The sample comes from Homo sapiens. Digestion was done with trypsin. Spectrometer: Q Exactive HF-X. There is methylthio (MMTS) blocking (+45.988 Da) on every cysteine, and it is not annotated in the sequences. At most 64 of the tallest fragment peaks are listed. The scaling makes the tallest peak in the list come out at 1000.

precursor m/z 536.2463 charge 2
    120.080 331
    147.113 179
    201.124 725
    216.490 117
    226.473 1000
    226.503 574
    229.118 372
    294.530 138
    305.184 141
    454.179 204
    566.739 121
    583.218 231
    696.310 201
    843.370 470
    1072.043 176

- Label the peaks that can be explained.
  120.08 imm. F, 147.11 y1, 201.12 a2, 229.12 b2, 305.18 y3, 454.18 y4, 583.22 y5, 696.31 y6, 843.37 y7

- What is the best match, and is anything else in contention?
  * VEFLECSAK (secure)

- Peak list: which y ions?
  y1, y3, y4, y5, y6 and y7.

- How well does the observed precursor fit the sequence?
  Calculated m/z: 536.2461; error: +0.4 ppm.